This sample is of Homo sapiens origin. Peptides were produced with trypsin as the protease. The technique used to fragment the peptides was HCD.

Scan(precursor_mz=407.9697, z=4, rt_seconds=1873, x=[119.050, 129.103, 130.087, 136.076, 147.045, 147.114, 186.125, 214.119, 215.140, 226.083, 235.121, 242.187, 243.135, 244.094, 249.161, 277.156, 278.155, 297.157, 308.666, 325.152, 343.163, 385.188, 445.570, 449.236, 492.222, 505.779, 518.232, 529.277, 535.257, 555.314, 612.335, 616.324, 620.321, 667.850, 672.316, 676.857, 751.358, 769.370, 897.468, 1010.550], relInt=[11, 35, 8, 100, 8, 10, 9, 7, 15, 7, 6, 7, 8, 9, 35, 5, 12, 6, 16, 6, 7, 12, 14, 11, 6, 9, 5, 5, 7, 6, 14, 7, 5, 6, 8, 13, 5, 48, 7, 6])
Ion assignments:
147.114 y1
278.155 y2
535.257 y4
672.316 y5
769.370 y6
385.188 y6++
897.468 y7
449.236 y7++
1010.550 y8
505.779 y8++
555.314 y9++
612.335 y10++
676.857 y11++
277.156 b2
129.103 y1-H2O
130.087 y1-NH3
518.232 y4-NH3
751.358 y6-H2O
667.850 b11-NH3++
249.161 a2
186.125 internal NV-CO
214.119 internal NV
215.140 internal IE-CO
226.083 internal EN-H2O
235.121 internal PH
242.187 internal LK
243.135 internal IE
244.094 internal EN
325.152 internal ENV-H2O
343.163 internal ENV
492.222 internal PHQE
136.076 imm Y
Proposed peptides:
  YIENVLKPHQEMK [99%]
Error: +6.4 ppm
Protein match: UBX domain-containing protein 8 (UBXN8, O00124)
Neutral mass: 1627.850 Da